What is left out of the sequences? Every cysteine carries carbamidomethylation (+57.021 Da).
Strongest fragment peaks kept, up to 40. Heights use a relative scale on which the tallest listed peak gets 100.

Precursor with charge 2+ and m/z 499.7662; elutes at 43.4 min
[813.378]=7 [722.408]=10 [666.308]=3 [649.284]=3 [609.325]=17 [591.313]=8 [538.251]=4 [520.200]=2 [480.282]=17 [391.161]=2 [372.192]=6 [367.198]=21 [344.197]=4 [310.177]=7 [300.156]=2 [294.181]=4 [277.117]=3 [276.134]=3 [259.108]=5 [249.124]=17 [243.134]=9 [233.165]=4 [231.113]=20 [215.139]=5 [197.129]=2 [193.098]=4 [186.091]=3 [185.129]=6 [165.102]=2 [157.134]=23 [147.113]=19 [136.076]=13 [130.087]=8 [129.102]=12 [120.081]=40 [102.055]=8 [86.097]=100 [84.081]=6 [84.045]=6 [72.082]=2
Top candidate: EFIEIGYK
Probability: 99%
Modifications: none; Elemental formula: C48H71N9O14; Calculated mass: 997.5120 Da; Precursor error: +5.8 ppm; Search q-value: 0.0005; Precursor neutral mass: 997.518 Da; Residues the ladder does not order: E1-F2
Peaks accounted for:
immonium E-18: 84.045
immonium K-17: 84.081
immonium L/I: 86.097
a1: 102.055
immonium F: 120.081
y1-18: 129.102
y1-17: 130.087
immonium Y: 136.076
y1: 147.113
int(IE-28): 215.139
int(IE): 243.134
a2: 249.124
b2-18: 259.108
b2: 277.117
int(EIG): 300.156
y2: 310.177
y3: 367.198
b3-18: 372.192
y4: 480.282
y5-18: 591.313
y5: 609.325
y6: 722.408

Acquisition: The protease here was trypsin. For these spectra the fragmentation method was HCD.